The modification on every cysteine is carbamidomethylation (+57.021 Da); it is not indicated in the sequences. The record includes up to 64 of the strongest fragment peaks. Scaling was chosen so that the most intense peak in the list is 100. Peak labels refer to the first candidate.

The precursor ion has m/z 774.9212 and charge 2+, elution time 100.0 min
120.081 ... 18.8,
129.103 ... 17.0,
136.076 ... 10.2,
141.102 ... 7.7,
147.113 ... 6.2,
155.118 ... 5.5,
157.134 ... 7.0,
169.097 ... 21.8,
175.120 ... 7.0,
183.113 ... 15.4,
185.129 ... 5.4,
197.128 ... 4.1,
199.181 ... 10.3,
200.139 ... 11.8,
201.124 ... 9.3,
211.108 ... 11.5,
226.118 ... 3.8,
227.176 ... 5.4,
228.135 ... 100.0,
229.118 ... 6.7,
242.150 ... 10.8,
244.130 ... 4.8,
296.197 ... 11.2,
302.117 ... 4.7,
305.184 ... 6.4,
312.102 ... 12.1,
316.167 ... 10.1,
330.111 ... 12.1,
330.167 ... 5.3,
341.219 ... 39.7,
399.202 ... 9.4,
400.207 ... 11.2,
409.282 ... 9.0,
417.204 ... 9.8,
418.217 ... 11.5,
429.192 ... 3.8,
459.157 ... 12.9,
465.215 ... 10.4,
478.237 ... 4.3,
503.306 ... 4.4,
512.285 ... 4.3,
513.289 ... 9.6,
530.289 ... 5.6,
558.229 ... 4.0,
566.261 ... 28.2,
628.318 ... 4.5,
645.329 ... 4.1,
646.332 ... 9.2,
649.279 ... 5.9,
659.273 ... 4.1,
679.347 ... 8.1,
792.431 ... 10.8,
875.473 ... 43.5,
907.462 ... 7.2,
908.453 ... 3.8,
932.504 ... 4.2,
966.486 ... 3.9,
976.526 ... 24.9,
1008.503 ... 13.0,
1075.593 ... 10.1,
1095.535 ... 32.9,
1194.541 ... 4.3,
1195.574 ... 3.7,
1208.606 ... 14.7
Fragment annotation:
y1 +K 147.113
y3 +TG 305.184
y4 +C 465.215
y5 +T 566.261
y6 +I 679.347
y7 +L 792.431
y8 +D 907.462
y9 +T 1008.503
y10 +S 1095.535
y11 +L 1208.606
b2 +LN 228.135
b3 +L 341.219
y1-18 129.103
b2-17 211.108
a2 200.139
int TDL 330.167
Best hit: LNLLSTDLITCTGK
Reliability: 99%
Modified residues: only the fixed ones
Elemental formula: C66H117N17O23S
Error: +3.2 ppm
Explained intensity: 43%
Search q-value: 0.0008
Observed mass: 1547.828 Da
Order not shown by the fragments: L1-N2, T12-G13

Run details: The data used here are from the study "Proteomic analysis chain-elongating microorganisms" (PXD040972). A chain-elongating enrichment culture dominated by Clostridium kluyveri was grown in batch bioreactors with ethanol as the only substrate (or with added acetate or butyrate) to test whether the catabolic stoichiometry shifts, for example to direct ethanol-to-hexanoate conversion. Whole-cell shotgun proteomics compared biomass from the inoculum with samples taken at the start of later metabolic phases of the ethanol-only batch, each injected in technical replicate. Cell pellets lysed by bead beating in TEAB/NaDOC/B-PER, TCA precipitation, reduction, alkylation, trypsin digestion, HLB SPE; nanoLC C18 (EASY-nLC 1200) with Q Exactive Plus Orbitrap, DDA top 10, label-free quantification. Digestion: trypsin. Fragmented using HCD.